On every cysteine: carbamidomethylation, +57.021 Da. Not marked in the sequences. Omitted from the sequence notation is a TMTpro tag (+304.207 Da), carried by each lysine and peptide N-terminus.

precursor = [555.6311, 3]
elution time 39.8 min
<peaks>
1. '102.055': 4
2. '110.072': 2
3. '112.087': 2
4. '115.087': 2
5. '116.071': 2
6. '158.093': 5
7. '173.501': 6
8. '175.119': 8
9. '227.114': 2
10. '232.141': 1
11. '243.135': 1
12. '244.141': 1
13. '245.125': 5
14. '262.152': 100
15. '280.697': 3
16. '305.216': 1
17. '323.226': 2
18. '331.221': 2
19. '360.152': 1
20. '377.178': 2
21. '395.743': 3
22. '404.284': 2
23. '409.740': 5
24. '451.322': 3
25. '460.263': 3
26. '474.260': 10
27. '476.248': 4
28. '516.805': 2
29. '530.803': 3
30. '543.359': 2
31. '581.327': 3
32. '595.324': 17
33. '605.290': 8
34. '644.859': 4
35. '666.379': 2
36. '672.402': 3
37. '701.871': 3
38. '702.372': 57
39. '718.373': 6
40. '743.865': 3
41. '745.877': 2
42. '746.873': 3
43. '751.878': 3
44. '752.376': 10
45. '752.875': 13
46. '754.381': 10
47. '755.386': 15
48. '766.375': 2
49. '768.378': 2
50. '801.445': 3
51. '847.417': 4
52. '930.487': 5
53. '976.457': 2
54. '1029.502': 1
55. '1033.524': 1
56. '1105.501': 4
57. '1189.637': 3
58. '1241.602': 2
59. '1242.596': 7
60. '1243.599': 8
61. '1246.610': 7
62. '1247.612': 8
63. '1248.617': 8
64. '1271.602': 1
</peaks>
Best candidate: VREEEIEVDSR
Estimated probability: 99%
Mass error: +0.8 ppm
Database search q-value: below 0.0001
Protein match: Nucleolar and coiled-body phosphoprotein 1 (Nolc1, E9Q5C9)
Neutral mass: 1663.871 Da
Residues whose order the peaks leave open: none
Fragment assignments:
<peaks>
1. '102.055': 4 (immonium E)
2. '110.072': 2 (?)
3. '112.087': 2 (immonium R-NH3)
4. '115.087': 2 (?)
5. '116.071': 2 (?)
6. '158.093': 5 (y1-NH3)
7. '173.501': 6 (?)
8. '175.119': 8 (y1)
9. '227.114': 2 (?)
10. '232.141': 1 (?)
11. '243.135': 1 (int. EI)
12. '244.141': 1 (y2-H2O)
13. '245.125': 5 (y2-NH3)
14. '262.152': 100 (y2)
15. '280.697': 3 (b2++)
16. '305.216': 1 (tag ion)
17. '323.226': 2 (?)
18. '331.221': 2 (?)
19. '360.152': 1 (y3-NH3)
20. '377.178': 2 (y3)
21. '395.743': 3 (?)
22. '404.284': 2 (b1)
23. '409.740': 5 (b4++)
24. '451.322': 3 (?)
25. '460.263': 3 (?)
26. '474.260': 10 (b5++)
27. '476.248': 4 (y4)
28. '516.805': 2 (?)
29. '530.803': 3 (b6++)
30. '543.359': 2 (b2-NH3)
31. '581.327': 3 (?)
32. '595.324': 17 (b7++)
33. '605.290': 8 (y5)
34. '644.859': 4 (b8++)
35. '666.379': 2 (?)
36. '672.402': 3 (b3-NH3)
37. '701.871': 3 (?)
38. '702.372': 57 (b9++)
39. '718.373': 6 (y6)
40. '743.865': 3 (?)
41. '745.877': 2 (?)
42. '746.873': 3 (?)
43. '751.878': 3 (?)
44. '752.376': 10 (?)
45. '752.875': 13 (?)
46. '754.381': 10 (?)
47. '755.386': 15 (?)
48. '766.375': 2 (?)
49. '768.378': 2 (?)
50. '801.445': 3 (b4-NH3)
51. '847.417': 4 (y7)
52. '930.487': 5 (b5-NH3)
53. '976.457': 2 (y8)
54. '1029.502': 1 (?)
55. '1033.524': 1 (?)
56. '1105.501': 4 (y9)
57. '1189.637': 3 (b7)
58. '1241.602': 2 (?)
59. '1242.596': 7 (?)
60. '1243.599': 8 (y10-H2O)
61. '1246.610': 7 (?)
62. '1247.612': 8 (?)
63. '1248.617': 8 (?)
64. '1271.602': 1 (?)
</peaks>

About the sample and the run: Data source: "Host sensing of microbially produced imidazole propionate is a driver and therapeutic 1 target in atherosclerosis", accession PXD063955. Origin (species): Mus musculus. The protease used was trypsin. Spectra were recorded on Orbitrap Fusion using HCD fragmentation.